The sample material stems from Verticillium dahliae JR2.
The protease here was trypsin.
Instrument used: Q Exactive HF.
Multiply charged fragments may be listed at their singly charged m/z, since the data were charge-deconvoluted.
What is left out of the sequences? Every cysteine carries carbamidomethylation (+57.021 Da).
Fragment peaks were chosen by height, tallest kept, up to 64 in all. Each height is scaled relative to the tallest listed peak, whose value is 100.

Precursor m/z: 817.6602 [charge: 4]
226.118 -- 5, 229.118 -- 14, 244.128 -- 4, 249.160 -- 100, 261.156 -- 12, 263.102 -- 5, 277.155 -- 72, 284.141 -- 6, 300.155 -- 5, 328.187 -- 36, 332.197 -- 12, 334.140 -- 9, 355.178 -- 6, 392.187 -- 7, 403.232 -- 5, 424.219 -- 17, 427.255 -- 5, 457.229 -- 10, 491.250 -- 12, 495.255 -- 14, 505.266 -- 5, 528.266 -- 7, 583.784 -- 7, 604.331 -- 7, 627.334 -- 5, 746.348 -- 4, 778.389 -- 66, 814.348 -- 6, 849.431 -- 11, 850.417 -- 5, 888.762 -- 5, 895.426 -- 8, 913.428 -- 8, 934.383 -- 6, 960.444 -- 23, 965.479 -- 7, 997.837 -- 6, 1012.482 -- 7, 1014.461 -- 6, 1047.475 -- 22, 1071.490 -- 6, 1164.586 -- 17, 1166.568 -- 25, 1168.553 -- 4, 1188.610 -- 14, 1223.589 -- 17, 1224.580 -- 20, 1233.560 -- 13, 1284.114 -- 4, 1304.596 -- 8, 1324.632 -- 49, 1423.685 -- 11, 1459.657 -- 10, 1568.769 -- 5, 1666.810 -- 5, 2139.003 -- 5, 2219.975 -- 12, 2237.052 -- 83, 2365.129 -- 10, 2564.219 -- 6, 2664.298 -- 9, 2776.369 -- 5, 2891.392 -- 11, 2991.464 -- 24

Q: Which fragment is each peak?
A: int(DL) (229.118), y2-NH3 (244.128), a2 (249.160), y2 (261.156), b2 (277.155), int(PW) (284.141), int(VEA) (300.155), int(LVD) (328.187), int(APW) (355.178), y3 (424.219), int(VDLV) (427.255), int(DLVE) (457.229), b4 (491.250), y4 (495.255), y10^2+ (583.784), b5 (604.331), y21^3+ (746.348), y6 (778.389), y7 (849.431), b16-NH3^2+ (850.417), y25^3+ (888.762), y28^3+ (997.837), y8 (1012.482), y10 (1166.568), y11 (1223.589), y12 (1324.632), y13 (1423.685), y15 (1666.810), y21 (2237.052), y22 (2365.129), y25 (2664.298), y28 (2991.464)

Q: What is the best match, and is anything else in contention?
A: YLVDLVEAKPTAEGDDKVTGPGYAPWAYNK (confidence 0.99)

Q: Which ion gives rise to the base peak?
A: For m/z 249.160, the assignment is a2: the first 2 residues (YL), charge 1+, minus CO.

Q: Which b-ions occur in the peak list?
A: b2, b4 and b5.